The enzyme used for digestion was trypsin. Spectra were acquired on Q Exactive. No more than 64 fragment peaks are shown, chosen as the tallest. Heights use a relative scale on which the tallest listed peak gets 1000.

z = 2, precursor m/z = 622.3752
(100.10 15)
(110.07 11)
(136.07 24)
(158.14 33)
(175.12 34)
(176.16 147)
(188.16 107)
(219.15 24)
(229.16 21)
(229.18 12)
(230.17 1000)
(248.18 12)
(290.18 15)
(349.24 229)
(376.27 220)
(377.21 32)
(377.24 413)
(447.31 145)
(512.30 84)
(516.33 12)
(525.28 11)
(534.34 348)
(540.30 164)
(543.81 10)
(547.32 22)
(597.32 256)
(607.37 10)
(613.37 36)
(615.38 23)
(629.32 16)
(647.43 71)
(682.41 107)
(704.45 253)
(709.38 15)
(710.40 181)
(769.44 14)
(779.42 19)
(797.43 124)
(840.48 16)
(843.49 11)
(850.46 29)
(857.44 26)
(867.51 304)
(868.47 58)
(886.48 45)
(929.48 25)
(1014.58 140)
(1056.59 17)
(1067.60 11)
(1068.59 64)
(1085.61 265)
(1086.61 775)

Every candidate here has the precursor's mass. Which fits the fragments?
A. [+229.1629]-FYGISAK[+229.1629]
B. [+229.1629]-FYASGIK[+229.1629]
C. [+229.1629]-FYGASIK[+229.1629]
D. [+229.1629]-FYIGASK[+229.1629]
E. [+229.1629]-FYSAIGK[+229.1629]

A. Matched ions (b and y): 12 for A, 6 for B, 8 for C, 8 for D and 6 for E.

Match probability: 99%
Ions assigned: 136.07 = imm Y; 230.17 = tag ion; 349.24 = a1; 376.27 = y1; 377.24 = b1; 447.31 = y2; 512.30 = a2; 516.33 = y3-H2O; 534.34 = y3; 540.30 = b2; 597.32 = b3; 613.37 = parent-H2O++; 647.43 = y4; 682.41 = a4; 704.45 = y5; 710.40 = b4; 769.44 = a5; 779.42 = b5-H2O; 797.43 = b5; 840.48 = a6; 850.46 = b6-H2O; 867.51 = y6; 868.47 = b6